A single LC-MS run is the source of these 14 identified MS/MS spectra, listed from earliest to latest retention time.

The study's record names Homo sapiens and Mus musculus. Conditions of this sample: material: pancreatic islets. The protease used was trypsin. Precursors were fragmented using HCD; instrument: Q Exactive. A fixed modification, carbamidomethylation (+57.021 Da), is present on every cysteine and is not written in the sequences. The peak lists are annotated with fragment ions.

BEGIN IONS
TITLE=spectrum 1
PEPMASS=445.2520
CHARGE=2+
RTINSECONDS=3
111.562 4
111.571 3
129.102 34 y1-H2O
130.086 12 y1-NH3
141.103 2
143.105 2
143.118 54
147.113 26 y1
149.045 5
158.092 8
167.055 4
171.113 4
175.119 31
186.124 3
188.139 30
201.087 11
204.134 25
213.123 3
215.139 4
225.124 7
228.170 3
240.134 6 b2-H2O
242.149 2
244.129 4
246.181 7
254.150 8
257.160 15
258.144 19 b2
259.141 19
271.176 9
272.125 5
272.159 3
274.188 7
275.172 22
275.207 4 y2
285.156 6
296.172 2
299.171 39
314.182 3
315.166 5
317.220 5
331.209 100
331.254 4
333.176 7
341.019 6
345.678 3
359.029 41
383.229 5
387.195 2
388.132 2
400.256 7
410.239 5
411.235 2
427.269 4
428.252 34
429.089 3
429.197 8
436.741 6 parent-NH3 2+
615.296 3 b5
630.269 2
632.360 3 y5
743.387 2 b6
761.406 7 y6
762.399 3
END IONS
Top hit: KEEEVKK (confidence 85%); alternatively something unlisted (confidence 15%)
Chemical formula: C38H68N10O14
Error: -2.5 ppm
Bonds covered: 4 of 6
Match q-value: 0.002
Measured neutral mass: 888.489 Da

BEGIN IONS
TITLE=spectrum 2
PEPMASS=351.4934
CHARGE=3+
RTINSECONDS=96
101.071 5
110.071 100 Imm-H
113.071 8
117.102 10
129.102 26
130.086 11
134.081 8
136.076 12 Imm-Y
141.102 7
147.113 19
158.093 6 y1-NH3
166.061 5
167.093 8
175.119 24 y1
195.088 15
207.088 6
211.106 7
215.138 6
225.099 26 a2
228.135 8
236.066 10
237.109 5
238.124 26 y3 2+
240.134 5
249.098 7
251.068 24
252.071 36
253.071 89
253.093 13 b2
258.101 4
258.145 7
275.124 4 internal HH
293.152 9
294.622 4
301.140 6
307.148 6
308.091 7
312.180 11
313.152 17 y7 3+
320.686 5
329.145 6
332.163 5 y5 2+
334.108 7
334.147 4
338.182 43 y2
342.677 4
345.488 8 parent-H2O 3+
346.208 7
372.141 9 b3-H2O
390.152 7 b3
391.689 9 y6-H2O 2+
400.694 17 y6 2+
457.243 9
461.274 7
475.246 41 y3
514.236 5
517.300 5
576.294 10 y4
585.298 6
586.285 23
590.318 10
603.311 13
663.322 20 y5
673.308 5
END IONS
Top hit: DHHSTHYR (confidence 99%)
Chemical formula: C44H61N17O14
Error: -0.0 ppm
Bonds covered: 7 of 7
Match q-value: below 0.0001
From protein: Secretogranin-1 (CHGB, P05060)
Measured neutral mass: 1051.458 Da

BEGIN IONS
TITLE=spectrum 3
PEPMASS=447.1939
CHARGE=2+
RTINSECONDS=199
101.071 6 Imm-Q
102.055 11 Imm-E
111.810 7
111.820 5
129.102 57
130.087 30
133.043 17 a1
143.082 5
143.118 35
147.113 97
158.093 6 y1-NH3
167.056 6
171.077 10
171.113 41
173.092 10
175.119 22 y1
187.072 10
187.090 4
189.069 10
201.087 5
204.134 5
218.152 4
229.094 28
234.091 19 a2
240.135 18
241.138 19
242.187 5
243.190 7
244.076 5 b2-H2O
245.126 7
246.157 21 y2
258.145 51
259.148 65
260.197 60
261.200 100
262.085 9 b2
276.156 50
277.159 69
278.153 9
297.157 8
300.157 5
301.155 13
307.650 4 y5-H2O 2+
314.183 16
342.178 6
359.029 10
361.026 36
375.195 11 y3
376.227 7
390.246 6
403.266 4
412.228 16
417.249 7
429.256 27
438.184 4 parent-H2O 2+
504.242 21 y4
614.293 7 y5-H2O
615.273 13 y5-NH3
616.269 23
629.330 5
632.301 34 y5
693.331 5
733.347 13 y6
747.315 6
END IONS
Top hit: CTQEEAR (confidence 99%)
Chemical formula: C33H56N12O15S
Error: +2.6 ppm
Bonds covered: 6 of 6
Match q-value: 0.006
From protein: Inorganic pyrophosphatase 2, mitochondrial (PPA2, Q9H2U2)
Measured neutral mass: 892.373 Da

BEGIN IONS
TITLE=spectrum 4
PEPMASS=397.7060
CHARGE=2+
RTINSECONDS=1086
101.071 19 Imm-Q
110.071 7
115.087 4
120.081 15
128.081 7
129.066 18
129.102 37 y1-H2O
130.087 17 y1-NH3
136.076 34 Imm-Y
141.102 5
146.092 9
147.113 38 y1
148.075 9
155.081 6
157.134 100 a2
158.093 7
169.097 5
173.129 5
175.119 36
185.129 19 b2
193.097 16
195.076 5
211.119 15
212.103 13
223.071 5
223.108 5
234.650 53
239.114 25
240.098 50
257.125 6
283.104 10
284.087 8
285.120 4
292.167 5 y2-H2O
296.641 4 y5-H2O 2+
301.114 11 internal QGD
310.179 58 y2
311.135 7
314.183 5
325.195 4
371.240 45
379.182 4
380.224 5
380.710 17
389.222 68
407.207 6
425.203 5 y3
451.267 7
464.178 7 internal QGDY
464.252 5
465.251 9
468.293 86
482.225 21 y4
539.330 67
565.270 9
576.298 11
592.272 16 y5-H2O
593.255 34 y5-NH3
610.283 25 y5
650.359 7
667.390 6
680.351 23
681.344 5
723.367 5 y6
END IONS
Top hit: ALQGDYK (confidence 99%)
Chemical formula: C35H55N9O12
Error: +0.5 ppm
Bonds covered: 6 of 6
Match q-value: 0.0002
From protein: Transmembrane and coiled-coil domain-containing protein 3 (TMCO3, Q6UWJ1)
Measured neutral mass: 793.397 Da
Another precursor seems to contribute: QQAPPVR/2 at m/z 398.23, with 175.119 [y1], 257.125 [b2], 371.240 [y3], 468.293 [y4], 539.330 [y5], 667.390 [y6]

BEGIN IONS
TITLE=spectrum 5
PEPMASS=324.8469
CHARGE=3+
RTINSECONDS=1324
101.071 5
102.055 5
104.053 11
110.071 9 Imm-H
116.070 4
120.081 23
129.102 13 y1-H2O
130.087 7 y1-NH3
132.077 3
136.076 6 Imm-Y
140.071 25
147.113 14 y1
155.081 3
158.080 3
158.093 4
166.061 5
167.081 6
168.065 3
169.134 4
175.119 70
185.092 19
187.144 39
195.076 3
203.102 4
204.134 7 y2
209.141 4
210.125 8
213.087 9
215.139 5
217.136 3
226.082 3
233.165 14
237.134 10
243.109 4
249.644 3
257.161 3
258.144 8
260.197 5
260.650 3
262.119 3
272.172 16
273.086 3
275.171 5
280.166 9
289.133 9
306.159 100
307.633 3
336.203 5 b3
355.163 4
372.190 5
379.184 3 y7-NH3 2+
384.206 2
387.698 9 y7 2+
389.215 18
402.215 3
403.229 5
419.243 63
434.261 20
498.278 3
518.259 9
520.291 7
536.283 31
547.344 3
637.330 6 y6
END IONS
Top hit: VVHVNGYGK (confidence 90%)
Chemical formula: C44H69N13O12
Error: +0.0 ppm
Bonds covered: 4 of 8
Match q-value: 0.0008
From protein: Dihydrolipoyl dehydrogenase, mitochondrial (DLD, P09622)
Measured neutral mass: 971.519 Da

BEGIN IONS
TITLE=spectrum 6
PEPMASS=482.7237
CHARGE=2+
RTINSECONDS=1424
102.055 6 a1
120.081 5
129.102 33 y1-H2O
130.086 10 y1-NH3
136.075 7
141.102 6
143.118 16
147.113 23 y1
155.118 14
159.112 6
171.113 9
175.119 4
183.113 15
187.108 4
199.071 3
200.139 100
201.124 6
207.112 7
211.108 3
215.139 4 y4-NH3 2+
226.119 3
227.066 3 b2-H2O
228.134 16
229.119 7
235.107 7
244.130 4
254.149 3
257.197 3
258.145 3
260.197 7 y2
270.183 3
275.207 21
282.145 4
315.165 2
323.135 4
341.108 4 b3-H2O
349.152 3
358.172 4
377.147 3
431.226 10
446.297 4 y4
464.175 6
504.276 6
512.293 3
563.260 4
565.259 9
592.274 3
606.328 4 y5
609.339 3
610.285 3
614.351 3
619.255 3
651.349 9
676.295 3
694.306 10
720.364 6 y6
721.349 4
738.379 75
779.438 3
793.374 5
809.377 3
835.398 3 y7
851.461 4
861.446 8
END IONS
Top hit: EDNCSVLK (confidence 90%)
Chemical formula: C38H65N11O16S
Error: -0.3 ppm
Bonds covered: 6 of 7
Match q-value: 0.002
From protein: Golgin subfamily B member 1 (GOLGB1, Q14789)
Measured neutral mass: 963.433 Da

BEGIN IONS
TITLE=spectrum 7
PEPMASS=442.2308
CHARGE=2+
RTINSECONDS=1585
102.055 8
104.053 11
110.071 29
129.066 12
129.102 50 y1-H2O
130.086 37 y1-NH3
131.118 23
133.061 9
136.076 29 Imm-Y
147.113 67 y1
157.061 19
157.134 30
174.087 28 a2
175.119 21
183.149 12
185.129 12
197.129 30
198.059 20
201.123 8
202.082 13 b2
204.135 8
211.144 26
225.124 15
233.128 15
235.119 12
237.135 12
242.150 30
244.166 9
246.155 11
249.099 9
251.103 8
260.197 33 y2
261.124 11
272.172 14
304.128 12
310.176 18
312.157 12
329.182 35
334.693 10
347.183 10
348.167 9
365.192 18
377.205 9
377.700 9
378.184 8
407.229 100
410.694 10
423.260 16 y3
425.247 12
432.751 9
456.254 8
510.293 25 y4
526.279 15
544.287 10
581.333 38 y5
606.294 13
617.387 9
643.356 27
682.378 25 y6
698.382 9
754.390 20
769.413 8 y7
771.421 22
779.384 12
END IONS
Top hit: NSTASYLK (confidence 99%)
Chemical formula: C38H62N10O14
Error: +2.7 ppm
Bonds covered: 7 of 7
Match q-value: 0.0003
From protein: Cordon-bleu protein-like 1 (COBLL1, Q53SF7)
Measured neutral mass: 882.447 Da

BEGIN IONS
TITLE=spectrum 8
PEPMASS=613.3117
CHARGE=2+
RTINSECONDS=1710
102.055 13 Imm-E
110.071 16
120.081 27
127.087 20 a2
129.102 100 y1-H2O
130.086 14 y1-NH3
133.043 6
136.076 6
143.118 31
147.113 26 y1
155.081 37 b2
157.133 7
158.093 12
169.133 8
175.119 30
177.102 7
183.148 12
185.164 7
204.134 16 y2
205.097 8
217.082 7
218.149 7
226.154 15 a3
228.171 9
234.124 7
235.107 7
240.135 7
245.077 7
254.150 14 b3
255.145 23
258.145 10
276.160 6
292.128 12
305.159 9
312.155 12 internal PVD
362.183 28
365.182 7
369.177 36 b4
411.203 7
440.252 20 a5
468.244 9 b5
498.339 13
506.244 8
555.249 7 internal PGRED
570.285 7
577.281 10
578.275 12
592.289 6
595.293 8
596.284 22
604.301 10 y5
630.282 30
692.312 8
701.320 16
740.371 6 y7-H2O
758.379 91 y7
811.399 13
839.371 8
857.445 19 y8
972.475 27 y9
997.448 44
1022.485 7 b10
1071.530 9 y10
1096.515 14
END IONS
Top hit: GPVDVPGREDGK (confidence 99%)
Chemical formula: C51H84N16O19
Error: -0.8 ppm
Bonds covered: 7 of 11
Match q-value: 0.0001
From protein: Solute carrier family 38 member 10 (SLC38A10, Q9HBR0)
Measured neutral mass: 1224.609 Da

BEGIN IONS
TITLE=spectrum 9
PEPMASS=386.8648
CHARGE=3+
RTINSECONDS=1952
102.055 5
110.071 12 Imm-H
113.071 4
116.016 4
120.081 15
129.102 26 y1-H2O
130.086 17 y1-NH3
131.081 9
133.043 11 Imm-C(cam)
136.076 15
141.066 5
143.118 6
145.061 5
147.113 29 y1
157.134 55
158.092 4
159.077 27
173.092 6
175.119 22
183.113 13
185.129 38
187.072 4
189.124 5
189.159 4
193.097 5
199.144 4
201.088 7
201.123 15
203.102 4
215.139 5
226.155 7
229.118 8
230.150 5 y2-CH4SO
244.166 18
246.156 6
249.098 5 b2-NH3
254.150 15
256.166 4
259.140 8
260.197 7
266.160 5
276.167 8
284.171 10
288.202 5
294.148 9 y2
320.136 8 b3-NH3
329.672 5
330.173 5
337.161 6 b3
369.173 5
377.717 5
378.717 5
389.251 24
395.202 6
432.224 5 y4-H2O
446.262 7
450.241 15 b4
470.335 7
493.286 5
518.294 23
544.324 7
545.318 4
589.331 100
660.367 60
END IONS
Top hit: QHALCVGVM(ox)K (confidence 90%)
Chemical formula: C48H83N15O14S2
Error: +3.5 ppm
Bonds covered: 4 of 9
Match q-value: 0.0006
Measured neutral mass: 1157.573 Da

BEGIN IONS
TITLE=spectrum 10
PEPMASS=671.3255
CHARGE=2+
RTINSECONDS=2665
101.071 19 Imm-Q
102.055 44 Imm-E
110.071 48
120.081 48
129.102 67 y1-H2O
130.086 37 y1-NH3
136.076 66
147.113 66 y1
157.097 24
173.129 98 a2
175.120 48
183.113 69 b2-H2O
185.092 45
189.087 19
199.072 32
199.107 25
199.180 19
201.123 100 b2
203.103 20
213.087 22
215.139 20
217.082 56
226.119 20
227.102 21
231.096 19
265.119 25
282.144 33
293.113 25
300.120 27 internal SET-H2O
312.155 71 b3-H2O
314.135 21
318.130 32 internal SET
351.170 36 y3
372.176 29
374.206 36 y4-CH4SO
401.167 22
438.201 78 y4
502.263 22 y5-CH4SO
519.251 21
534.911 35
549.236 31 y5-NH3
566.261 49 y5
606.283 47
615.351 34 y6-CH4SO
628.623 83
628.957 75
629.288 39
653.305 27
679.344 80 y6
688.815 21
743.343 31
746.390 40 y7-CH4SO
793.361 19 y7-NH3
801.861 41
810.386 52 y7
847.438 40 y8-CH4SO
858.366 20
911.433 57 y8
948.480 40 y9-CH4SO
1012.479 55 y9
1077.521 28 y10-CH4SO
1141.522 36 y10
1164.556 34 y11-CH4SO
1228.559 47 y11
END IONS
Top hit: ISETTMLQSGM(ox)K (confidence 99%)
Chemical formula: C54H96N14O21S2
Error: +3.6 ppm
Bonds covered: 10 of 11
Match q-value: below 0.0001
From protein: Afadin (AFDN, P55196)
Measured neutral mass: 1340.636 Da

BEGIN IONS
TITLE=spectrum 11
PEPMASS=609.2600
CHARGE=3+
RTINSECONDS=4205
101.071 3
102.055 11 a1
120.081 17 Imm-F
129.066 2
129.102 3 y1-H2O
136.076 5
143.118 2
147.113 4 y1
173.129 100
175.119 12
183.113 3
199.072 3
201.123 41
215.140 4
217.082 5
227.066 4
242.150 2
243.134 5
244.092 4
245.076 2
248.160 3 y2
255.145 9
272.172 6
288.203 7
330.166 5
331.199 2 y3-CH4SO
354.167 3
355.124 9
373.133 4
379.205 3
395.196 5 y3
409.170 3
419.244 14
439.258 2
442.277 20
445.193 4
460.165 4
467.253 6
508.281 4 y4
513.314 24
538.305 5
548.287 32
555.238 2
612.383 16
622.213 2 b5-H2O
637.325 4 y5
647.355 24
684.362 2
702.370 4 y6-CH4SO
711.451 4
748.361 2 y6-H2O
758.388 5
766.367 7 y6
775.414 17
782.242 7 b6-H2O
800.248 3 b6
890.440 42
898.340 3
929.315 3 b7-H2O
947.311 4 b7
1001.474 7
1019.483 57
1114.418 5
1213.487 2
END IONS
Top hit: EEEHDCFLEEIM(ox)TK (confidence 90%)
Chemical formula: C76H116N18O30S2
Error: +1.9 ppm
Bonds covered: 8 of 13
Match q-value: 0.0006
From protein: Inosine-5'-monophosphate dehydrogenase 2 (IMPDH2, P12268)
Measured neutral mass: 1824.758 Da
Another precursor seems to contribute: GQDHCGIESEVVAGIPR/3 at m/z 608.63, with 175.119 [y1], 272.172 [y2], 442.277 [y4], 513.314 [y5], 612.383 [y6], 711.451 [y7]

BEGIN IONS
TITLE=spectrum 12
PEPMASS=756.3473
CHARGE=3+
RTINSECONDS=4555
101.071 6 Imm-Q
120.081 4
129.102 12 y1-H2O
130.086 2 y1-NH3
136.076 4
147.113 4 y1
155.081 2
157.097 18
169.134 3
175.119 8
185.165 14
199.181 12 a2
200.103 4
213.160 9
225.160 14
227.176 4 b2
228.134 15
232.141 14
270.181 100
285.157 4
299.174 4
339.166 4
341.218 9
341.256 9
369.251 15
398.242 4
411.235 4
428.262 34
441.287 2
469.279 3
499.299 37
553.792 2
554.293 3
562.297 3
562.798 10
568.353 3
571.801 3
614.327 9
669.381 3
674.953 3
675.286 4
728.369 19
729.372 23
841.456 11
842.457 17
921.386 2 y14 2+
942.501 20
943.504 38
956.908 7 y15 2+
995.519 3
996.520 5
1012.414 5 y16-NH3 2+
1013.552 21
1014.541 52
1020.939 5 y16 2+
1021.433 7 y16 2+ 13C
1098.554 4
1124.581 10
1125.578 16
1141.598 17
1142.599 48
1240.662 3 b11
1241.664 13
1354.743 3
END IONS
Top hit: LLQAETERLEGWCCQMDK (confidence 90%)
Chemical formula: C94H151N27O32S3
Error: +0.9 ppm
Bonds covered: 5 of 17
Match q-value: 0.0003
Measured neutral mass: 2266.020 Da

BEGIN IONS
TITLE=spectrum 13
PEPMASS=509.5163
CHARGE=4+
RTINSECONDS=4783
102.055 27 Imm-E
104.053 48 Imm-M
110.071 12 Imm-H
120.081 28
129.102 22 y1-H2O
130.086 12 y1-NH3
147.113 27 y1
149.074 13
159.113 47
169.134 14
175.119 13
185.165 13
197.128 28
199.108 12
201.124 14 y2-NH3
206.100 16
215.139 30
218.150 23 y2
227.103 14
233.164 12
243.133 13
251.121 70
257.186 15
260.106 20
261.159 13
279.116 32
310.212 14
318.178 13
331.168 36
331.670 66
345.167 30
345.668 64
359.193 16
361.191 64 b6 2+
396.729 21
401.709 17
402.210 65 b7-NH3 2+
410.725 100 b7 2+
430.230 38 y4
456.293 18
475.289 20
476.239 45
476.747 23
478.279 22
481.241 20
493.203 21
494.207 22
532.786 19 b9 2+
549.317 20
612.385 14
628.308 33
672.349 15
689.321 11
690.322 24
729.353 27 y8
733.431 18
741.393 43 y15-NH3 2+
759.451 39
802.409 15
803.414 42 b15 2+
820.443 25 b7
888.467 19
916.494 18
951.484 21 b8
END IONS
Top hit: NRHEIAVMLLEGGANPDAK (confidence 90%)
Chemical formula: C86H143N27O28S
Error: +2.2 ppm
Bonds covered: 8 of 18
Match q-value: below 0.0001
Measured neutral mass: 2034.036 Da

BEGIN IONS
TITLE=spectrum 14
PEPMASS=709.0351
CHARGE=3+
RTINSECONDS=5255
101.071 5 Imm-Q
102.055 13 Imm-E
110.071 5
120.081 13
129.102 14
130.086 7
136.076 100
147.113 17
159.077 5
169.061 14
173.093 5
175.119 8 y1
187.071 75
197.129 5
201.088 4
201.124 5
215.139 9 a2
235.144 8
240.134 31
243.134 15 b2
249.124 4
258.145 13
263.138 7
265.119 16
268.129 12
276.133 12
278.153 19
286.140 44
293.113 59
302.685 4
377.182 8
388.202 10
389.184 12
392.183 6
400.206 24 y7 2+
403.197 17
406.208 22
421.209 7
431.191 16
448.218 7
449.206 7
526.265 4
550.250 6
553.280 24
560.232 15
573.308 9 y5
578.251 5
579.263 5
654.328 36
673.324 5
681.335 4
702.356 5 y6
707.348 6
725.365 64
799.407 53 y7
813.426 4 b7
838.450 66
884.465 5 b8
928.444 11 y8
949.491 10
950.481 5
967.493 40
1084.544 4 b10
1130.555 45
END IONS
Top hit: LELQSLEAAEIEPEAQAQR (confidence 90%)
Chemical formula: C90H149N25O34
Error: +6.4 ppm
Bonds covered: 9 of 18
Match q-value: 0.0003
From protein: Serine/threonine-protein kinase 11-interacting protein (STK11IP, Q8N1F8)
Measured neutral mass: 2124.083 Da